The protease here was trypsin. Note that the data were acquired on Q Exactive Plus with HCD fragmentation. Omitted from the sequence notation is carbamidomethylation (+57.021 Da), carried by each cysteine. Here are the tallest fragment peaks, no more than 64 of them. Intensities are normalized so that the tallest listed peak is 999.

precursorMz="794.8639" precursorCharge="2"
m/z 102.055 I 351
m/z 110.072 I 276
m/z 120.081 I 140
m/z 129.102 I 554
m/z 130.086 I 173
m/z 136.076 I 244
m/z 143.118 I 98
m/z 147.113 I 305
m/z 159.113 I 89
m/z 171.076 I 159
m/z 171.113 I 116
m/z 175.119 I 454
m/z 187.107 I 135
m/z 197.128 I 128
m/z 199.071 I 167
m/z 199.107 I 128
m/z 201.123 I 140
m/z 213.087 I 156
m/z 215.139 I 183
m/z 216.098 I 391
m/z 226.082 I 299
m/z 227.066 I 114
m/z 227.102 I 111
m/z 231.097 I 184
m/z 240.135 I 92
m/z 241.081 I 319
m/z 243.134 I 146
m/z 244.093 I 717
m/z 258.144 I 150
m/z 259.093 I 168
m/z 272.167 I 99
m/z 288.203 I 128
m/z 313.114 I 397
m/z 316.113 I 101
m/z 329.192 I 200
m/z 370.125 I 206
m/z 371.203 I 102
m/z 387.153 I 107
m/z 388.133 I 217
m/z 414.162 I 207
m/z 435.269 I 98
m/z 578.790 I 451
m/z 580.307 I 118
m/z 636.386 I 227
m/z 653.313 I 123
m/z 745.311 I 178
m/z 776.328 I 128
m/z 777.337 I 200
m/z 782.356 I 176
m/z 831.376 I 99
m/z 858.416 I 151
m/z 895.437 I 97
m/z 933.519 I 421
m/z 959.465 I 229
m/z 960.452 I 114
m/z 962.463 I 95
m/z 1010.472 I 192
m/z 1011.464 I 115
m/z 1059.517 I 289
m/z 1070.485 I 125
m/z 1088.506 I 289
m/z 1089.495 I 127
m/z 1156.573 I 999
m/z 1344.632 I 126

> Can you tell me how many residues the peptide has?
13 residues in total.

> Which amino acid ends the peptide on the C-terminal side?
Lysine (K)

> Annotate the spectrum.
147.11 y1, 371.20 y3, 858.42 y7, 959.47 y8, 1088.51 y9, 259.09 b2, 388.13 b3, 129.10 y1-H2O, 130.09 y1-NH3, 1070.49 y9-H2O, 241.08 b2-H2O, 370.13 b3-H2O, 102.06 a1, 231.10 a2, 110.07 imm H

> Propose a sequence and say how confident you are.
EEEIETLNEMSHK, very strong, 99%

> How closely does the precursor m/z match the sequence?
Using the theoretical m/z of 794.8616, one obtains an error of +2.9 ppm.

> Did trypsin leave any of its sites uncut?
None.

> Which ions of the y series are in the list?
y1, y3, y7, y8 and y9.